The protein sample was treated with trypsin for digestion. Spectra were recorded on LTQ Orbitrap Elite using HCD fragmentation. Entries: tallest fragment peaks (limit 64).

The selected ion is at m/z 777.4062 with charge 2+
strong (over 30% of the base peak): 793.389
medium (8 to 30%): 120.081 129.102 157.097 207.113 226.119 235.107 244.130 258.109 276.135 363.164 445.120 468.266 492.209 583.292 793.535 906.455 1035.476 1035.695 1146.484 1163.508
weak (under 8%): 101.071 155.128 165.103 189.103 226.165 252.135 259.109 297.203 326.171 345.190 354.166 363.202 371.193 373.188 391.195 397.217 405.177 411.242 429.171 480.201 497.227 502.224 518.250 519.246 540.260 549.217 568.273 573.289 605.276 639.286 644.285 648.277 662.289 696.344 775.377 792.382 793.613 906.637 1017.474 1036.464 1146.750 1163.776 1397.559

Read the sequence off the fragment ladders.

Precursor: m/z 777.4062; charge: 2+; neutral mass: 1552.798 Da.

y ions, from the C-terminus, starting at water plus a proton (19.018):
y1 155.128: +136.110 = K(+8.01)
y2 226.165: +71.037 = A
y3 297.203: +71.038 = A
y4 411.242: +114.039 = N
y5 468.266: +57.024 = G
y6 583.292: +115.026 = D
Remaining mass between the last y ion and MH+: 970.51 = residues left unassigned

Stepping through the b ions from the N-terminus, beginning from a proton (1.007):
b(n) 157.097: +156.090 = maybe R, or G + V; order not shown
b(n) 244.130: +87.033 = S
b(n) 391.195: +147.065 = F
b(n) 519.246: +128.051 = Q
b(n) 648.277: +129.031 = E

Between the cleavages of b 648.277 and y 583.292, by the precursor mass: 323.24 = residues left unassigned

Combined: (156.090 Da)SFQE(323.24 Da)DGNAAK[Label:13C(6)15N(2)]. These steps give only the mass of each gap.

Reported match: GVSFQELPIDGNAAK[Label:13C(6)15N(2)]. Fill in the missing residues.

The gap of 156.090 is GV, calculated 156.090.
The gap of 323.24 is LPI, calculated 323.221.
Peptide mass: 1552.798 Da (calculated).

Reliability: 99%
What each peak is:
155.13,y1
226.17,y2
297.20,y3
411.24,y4
468.27,y5
583.29,y6
397.22,y8^2
157.10,b2
244.13,b3
391.20,b4
519.25,b5
648.28,b6
573.29,y11-H2O^2
226.12,b3-H2O
373.19,b4-H2O
502.22,b5-NH3
129.10,a2
363.20,a4
326.17,internal PID
363.16,internal SFQ
371.19,internal QEL
405.18,internal FQE
492.21,internal SFQE
568.27,internal PIDGNA
101.07,immonium Q
120.08,immonium F